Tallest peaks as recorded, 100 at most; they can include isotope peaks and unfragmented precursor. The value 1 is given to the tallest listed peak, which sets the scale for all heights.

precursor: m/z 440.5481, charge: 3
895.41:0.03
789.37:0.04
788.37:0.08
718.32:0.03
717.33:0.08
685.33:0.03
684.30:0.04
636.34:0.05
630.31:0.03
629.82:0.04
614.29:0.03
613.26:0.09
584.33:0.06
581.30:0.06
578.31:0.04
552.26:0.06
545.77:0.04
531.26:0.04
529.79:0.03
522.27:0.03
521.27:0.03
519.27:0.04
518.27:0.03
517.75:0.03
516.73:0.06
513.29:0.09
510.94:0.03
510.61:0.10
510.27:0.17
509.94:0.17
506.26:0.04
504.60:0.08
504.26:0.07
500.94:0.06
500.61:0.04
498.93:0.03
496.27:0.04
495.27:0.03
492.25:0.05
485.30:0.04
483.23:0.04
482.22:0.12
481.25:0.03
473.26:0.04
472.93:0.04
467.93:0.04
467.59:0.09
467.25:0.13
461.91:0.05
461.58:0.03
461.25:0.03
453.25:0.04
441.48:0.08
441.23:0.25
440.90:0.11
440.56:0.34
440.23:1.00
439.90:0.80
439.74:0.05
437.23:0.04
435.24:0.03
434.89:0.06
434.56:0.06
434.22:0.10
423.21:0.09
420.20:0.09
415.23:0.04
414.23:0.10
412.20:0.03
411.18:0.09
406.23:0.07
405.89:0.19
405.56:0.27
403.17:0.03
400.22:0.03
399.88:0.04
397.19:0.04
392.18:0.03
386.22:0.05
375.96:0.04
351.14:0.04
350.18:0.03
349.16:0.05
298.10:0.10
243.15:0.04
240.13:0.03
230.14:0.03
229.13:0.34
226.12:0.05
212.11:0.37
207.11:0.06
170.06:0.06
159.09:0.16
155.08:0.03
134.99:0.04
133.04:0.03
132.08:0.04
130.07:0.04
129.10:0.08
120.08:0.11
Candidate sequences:
1. C(+57.02)HLAMAPNHAVV (high)
Mods: carbamidomethylation on C1 | Chemical formula: C56H90N18O15S2 | Calculated monoisotopic mass: 1318.6274 Da | Precursor error: -3.8 ppm | Explained intensity: 8% | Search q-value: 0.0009 | Protein: Lactotransferrin (LTF, P02788) | Residues: 608-619 | Order not fixed by the main ion series: C1-H2, P7-N8
Marked peaks:
* 133.04 = a1
* 298.10 = b2
* 411.18 = b3
* 482.22 = b4
* 483.23 = b4 13C
* 516.73 = b9(2+)
* 552.26 = b10(2+)
* 613.26 = b5
* 636.34 = y6
* 684.30 = b6
* 895.41 = b8

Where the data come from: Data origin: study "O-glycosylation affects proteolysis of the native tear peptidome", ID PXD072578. Taxonomy: Homo sapiens. Proteolytic digestion was not part of the sample preparation. Instrument: Orbitrap Eclipse; fragmentation: HCD.